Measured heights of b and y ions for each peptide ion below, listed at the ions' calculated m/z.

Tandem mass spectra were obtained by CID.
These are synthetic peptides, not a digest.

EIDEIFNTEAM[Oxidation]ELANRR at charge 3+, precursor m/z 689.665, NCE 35
moz: 243.134, y: 1, annotation: b2
moz: 258.654, y: 1, annotation: y4++
moz: 315.196, y: 1, annotation: y5++
moz: 331.220, y: 1, annotation: y2
moz: 358.161, y: 3, annotation: b3
moz: 487.203, y: 1, annotation: b4
moz: 488.753, y: 1, annotation: y8++
moz: 516.300, y: 1, annotation: y4
moz: 553.275, y: 3, annotation: y9++
moz: 600.288, y: 3, annotation: b5
moz: 603.798, y: 7, annotation: y10++
moz: 629.384, y: 1, annotation: y5
moz: 660.820, y: 22, annotation: y11++
moz: 734.354, y: 100, annotation: y12++
moz: 747.356, y: 1, annotation: b6
moz: 758.427, y: 1, annotation: y6
moz: 790.896, y: 34, annotation: y13++
moz: 855.417, y: 5, annotation: y14++
moz: 861.399, y: 1, annotation: b7
moz: 912.931, y: 22, annotation: y15++
moz: 946.938, y: 1, annotation: b16++
moz: 962.447, y: 1, annotation: b8
moz: 976.499, y: 1, annotation: y8
moz: 1091.489, y: 1, annotation: b9
moz: 1105.542, y: 1, annotation: y9
moz: 1162.526, y: 1, annotation: b10

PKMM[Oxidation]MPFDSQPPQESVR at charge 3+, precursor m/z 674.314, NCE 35
moz: 226.155, y: 2, annotation: b2
moz: 274.187, y: 1, annotation: y2
moz: 318.139, y: 1, annotation: b5++
moz: 357.195, y: 1, annotation: b3
moz: 358.190, y: 7, annotation: y6++
moz: 361.219, y: 5, annotation: y3
moz: 366.666, y: 1, annotation: b6++
moz: 406.717, y: 100, annotation: y7++
moz: 440.200, y: 1, annotation: b7++
moz: 490.262, y: 5, annotation: y4
moz: 497.713, y: 13, annotation: b8++
moz: 504.231, y: 2, annotation: b4
moz: 514.262, y: 3, annotation: y9++
moz: 541.229, y: 4, annotation: b9++
moz: 571.775, y: 3, annotation: y10++
moz: 605.259, y: 68, annotation: b10++
moz: 618.321, y: 8, annotation: y5
moz: 635.271, y: 12, annotation: b5
moz: 645.310, y: 4, annotation: y11++
moz: 653.785, y: 9, annotation: b11++
moz: 693.836, y: 6, annotation: y12++
moz: 702.311, y: 5, annotation: b12++
moz: 715.373, y: 22, annotation: y6
moz: 732.324, y: 3, annotation: b6
moz: 759.356, y: 9, annotation: y13++
moz: 766.341, y: 2, annotation: b13++
moz: 812.426, y: 95, annotation: y7
moz: 830.862, y: 1, annotation: b14++
moz: 874.378, y: 1, annotation: b15++
moz: 879.393, y: 4, annotation: b7
moz: 898.394, y: 1, annotation: y15++
moz: 923.912, y: 3, annotation: b16++
moz: 940.485, y: 2, annotation: y8
moz: 962.442, y: 1, annotation: y16++
moz: 994.419, y: 9, annotation: b8
moz: 1027.517, y: 4, annotation: y9
moz: 1081.452, y: 3, annotation: b9
moz: 1142.544, y: 1, annotation: y10
moz: 1209.510, y: 25, annotation: b10
moz: 1306.563, y: 1, annotation: b11
moz: 1531.674, y: 1, annotation: b13

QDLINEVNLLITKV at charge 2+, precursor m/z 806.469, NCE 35
moz: 244.093, y: 5, annotation: b2
moz: 246.181, y: 8, annotation: y2
moz: 347.229, y: 33, annotation: y3
moz: 357.177, y: 25, annotation: b3
moz: 450.300, y: 1, annotation: y8++
moz: 460.313, y: 45, annotation: y4
moz: 470.261, y: 13, annotation: b4
moz: 514.821, y: 1, annotation: y9++
moz: 573.397, y: 34, annotation: y5
moz: 584.304, y: 4, annotation: b5
moz: 628.385, y: 3, annotation: y11++
moz: 686.481, y: 15, annotation: y6
moz: 713.346, y: 12, annotation: b6
moz: 742.440, y: 2, annotation: y13++
moz: 747.930, y: 26, annotation: b13++
moz: 800.524, y: 3, annotation: y7
moz: 812.415, y: 4, annotation: b7
moz: 899.592, y: 41, annotation: y8
moz: 926.458, y: 6, annotation: b8
moz: 1028.635, y: 27, annotation: y9
moz: 1039.542, y: 14, annotation: b9
moz: 1142.678, y: 100, annotation: y10
moz: 1152.626, y: 28, annotation: b10
moz: 1255.762, y: 26, annotation: y11
moz: 1265.710, y: 40, annotation: b11
moz: 1366.758, y: 20, annotation: b12
moz: 1368.846, y: 16, annotation: y12
moz: 1483.873, y: 2, annotation: y13
moz: 1494.853, y: 1, annotation: b13

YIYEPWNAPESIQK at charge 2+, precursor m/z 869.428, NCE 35
moz: 275.171, y: 1, annotation: y2
moz: 277.155, y: 6, annotation: b2
moz: 388.255, y: 2, annotation: y3
moz: 440.218, y: 8, annotation: b3
moz: 475.287, y: 3, annotation: y4
moz: 536.775, y: 1, annotation: y9++
moz: 569.261, y: 19, annotation: b4
moz: 585.301, y: 20, annotation: y10++
moz: 604.330, y: 1, annotation: y5
moz: 649.822, y: 3, annotation: y11++
moz: 666.313, y: 1, annotation: b5
moz: 701.383, y: 37, annotation: y6
moz: 731.354, y: 20, annotation: y12++
moz: 772.420, y: 14, annotation: y7
moz: 787.896, y: 1, annotation: y13++
moz: 852.393, y: 5, annotation: b6
moz: 886.463, y: 7, annotation: y8
moz: 966.436, y: 5, annotation: b7
moz: 1037.473, y: 15, annotation: b8
moz: 1072.542, y: 2, annotation: y9
moz: 1134.526, y: 1, annotation: b9
moz: 1169.595, y: 100, annotation: y10
moz: 1263.568, y: 2, annotation: b10
moz: 1298.638, y: 11, annotation: y11
moz: 1350.600, y: 1, annotation: b11
moz: 1461.701, y: 9, annotation: y12
moz: 1463.684, y: 4, annotation: b12
moz: 1574.785, y: 1, annotation: y13
moz: 1591.743, y: 3, annotation: b13